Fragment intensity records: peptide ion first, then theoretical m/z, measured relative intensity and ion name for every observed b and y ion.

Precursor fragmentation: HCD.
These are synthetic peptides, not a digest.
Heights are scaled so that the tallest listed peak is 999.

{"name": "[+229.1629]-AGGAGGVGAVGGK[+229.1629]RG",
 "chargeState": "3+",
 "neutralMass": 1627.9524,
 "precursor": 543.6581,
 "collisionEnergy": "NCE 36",
 "MZ": [301.2073, 352.2242, 358.2288, 401.7585, 415.2502, 437.2770, 465.7878, 486.2874, 515.3220, 572.3434, 600.3303, 607.8620, 636.3727, 664.8834, 699.3987, 703.4412, 756.4202, 802.5096, 827.4573, 926.5257, 930.5682, 1143.6796],
 "RelativeIntensity": [290, 90, 100, 70, 100, 80, 150, 140, 80, 170, 719, 100, 210, 999, 220, 250, 410, 100, 490, 60, 200, 90],
 "annotation": ["b1", "y5^2", "b2", "y6^2", "b3", "y7^2", "y8^2", "b4", "y9^2", "y11^2", "b6", "y12^2", "y13^2", "y14^2", "b7", "y5", "b8", "y6", "b9", "b10", "y8", "y11"]}

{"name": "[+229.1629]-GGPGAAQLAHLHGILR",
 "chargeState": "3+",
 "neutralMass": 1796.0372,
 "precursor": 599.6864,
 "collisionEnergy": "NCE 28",
 "MZ": [175.1190, 288.2030, 423.2589, 458.3085, 458.7774, 515.3195, 545.3038, 569.3245, 595.3674, 601.8458, 640.3616, 670.3752, 698.8860, 708.4515, 755.4280, 755.9337, 768.4202, 811.9700, 845.5104, 881.5042, 916.5475, 952.5413, 1029.6316],
 "RelativeIntensity": [326, 143, 449, 408, 285, 285, 795, 652, 999, 714, 285, 265, 163, 652, 122, 102, 612, 204, 652, 184, 347, 449, 184],
 "annotation": ["y1", "y2", "y7^2", "y4", "y8^2", "y9^2", "b10^2", "b5", "y5", "b11^2", "b6", "b12^2", "b13^2", "y6", "b14^2", "y15^2", "b7", "b15^2", "y7", "b8", "y8", "b9", "y9"]}

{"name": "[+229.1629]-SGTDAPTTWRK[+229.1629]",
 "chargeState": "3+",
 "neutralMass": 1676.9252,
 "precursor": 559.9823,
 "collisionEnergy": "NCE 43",
 "MZ": [266.6920, 317.2022, 359.7317, 374.2237, 376.2757, 410.2556, 460.7794, 475.2714, 509.3058, 532.3768, 544.8243, 590.2983, 602.3378, 651.8356, 661.3354, 681.3724, 718.4562, 758.3882, 819.5038, 920.5515, 1017.6043, 1088.6414, 1146.5629, 1203.6683],
 "RelativeIntensity": [10, 100, 40, 50, 380, 20, 10, 80, 100, 20, 579, 999, 30, 30, 500, 30, 10, 10, 10, 20, 50, 20, 10, 10],
 "annotation": ["y2^2", "b1", "y3^2", "b2", "y1", "y4^2", "y5^2", "b3", "y6^2", "y2", "y7^2", "b4", "y8^2", "b10^2", "b5", "y10^2", "y3", "b6", "y4", "y5", "y6", "y7", "b9", "y8"]}

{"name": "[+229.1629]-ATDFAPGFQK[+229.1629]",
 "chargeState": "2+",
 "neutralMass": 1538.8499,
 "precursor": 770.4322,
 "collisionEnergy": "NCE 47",
 "MZ": [301.2073, 376.2757, 402.2550, 504.3343, 517.2819, 651.4027, 664.3503, 708.4242, 735.3875, 805.4769, 876.5141],
 "RelativeIntensity": [220, 180, 90, 90, 999, 30, 190, 50, 70, 100, 10],
 "annotation": ["b1", "y1", "b2", "y2", "b3", "y3", "b4", "y4", "b5", "y5", "y6"]}

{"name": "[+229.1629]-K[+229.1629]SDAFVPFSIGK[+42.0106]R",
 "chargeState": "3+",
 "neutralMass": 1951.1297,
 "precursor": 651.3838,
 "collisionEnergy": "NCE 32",
 "MZ": [175.1190, 294.2177, 337.7337, 395.2472, 402.2459, 423.7452, 430.7657, 473.2794, 504.2999, 515.3300, 553.8342, 602.3621, 675.8947, 719.4108, 749.4304, 775.9528, 789.4871, 804.4635, 846.4832, 860.5242, 889.5163, 945.5516, 1007.5926, 1092.6200, 1106.6610, 1163.6571],
 "RelativeIntensity": [80, 20, 30, 719, 50, 230, 200, 20, 859, 40, 999, 160, 60, 50, 110, 10, 30, 20, 809, 20, 30, 60, 110, 30, 120, 140],
 "annotation": ["y1", "b1^2", "b2^2", "b3^2", "y3", "y7^2", "b4^2", "y8^2", "b5^2", "y4", "b6^2", "y5", "b8^2", "b9^2", "y6", "b10^2", "b3", "b11^2", "y7", "b4", "b12^2", "y8", "b5", "y9", "b6", "y10"]}

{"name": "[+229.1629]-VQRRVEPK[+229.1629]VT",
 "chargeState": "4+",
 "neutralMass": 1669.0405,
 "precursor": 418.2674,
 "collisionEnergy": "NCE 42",
 "MZ": [120.0655, 219.1339, 257.1713, 290.1941, 307.2028, 329.2386, 333.2083, 365.5592, 385.2534, 457.2972, 484.6452, 499.3088, 547.8352, 576.3918, 613.3983, 673.4446, 1094.6632],
 "RelativeIntensity": [657, 131, 579, 131, 237, 473, 946, 394, 289, 342, 315, 500, 999, 184, 315, 473, 394],
 "annotation": ["y1", "y2", "b4^3", "b5^3", "b3^2", "b1", "b6^3", "b7^3", "b4^2", "b2", "b8^3", "b6^2", "b7^2", "y3", "b3", "y4", "b7"]}

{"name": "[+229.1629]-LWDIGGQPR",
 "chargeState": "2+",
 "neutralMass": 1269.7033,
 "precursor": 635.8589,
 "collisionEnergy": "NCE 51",
 "MZ": [175.1190, 272.1717, 343.2543, 400.2303, 457.2518, 514.2732, 529.3336, 644.3605, 742.3842, 757.4446, 814.4661, 871.4875, 928.4636],
 "RelativeIntensity": [377, 433, 555, 22, 44, 89, 144, 999, 44, 44, 67, 22, 22],
 "annotation": ["y1", "y2", "b1", "y3", "y4", "y5", "b2", "b3", "y7", "b4", "b5", "b6", "y8"]}